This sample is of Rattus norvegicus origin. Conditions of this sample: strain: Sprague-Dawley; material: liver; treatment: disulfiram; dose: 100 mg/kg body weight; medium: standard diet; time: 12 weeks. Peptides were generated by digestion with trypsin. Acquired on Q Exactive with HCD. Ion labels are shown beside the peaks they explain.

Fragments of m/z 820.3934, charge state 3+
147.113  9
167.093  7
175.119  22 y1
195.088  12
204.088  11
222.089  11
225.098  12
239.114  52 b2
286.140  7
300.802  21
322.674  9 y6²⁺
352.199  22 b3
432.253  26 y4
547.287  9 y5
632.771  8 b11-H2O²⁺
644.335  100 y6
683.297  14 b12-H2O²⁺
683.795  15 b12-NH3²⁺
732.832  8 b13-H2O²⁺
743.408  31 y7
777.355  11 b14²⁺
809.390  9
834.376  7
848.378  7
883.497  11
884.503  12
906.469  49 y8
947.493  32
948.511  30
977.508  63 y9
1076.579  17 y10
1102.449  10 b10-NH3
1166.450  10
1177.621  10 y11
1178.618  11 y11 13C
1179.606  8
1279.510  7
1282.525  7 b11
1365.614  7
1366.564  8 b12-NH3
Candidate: THIQDNHDGTYTVAYVPDVTGR
ID confidence: 0.99
Competing matches: none found
PTMs: none
Monoisotopic mass: 2458.1513 Da
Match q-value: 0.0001
Species: Rattus norvegicus
Order not shown by the fragments: T1-H2, Q4-Y11, V19-G21